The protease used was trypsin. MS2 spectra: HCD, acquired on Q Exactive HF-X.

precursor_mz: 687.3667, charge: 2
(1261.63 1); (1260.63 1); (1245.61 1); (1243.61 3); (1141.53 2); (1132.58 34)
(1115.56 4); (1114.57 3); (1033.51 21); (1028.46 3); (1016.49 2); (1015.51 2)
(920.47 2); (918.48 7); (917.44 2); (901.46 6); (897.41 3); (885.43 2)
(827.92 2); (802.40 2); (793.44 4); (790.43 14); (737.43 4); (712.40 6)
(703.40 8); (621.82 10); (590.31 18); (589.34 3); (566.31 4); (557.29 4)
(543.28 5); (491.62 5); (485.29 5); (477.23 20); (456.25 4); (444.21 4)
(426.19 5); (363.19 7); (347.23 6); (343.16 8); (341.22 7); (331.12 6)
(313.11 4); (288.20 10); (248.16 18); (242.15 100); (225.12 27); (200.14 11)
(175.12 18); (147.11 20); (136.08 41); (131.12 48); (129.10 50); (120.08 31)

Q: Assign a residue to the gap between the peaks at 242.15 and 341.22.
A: Here the gap is 99.07, a match for valine (V) with its residue mass of 99.07.

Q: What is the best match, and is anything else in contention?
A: {"IQVDQSLLNDTK": 0.99}

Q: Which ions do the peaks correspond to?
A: 242.15 = b2, 129.10 = y1-H2O, 1132.58 = y10, 225.12 = b2-NH3, 1033.51 = y9, 477.23 = y4, 147.11 = y1, 248.16 = y2, 590.31 = y5, 790.43 = y7, 621.82 = y11-H2O²⁺, 343.16 = QVD internal, 703.40 = y6, 918.48 = y8, 363.19 = y3, 341.22 = b3, 901.46 = y8-NH3, 331.12 = DQS internal, 313.11 = DQS-H2O internal, 456.25 = b4, 1115.56 = y10-NH3, 444.21 = DQSL internal, 1243.61 = y11-NH3, 1114.57 = y10-H2O, 1016.49 = y9-NH3, 1015.51 = y9-H2O

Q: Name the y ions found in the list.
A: y1, y2, y3, y4, y5, y6, y7, y8, y9 and y10.

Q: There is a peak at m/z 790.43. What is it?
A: That peak, m/z 790.43, is y7: the last 7 residues (SLLNDTK), charge 1+.

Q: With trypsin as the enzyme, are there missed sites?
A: Zero.

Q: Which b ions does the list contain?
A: b2, b3 and b4.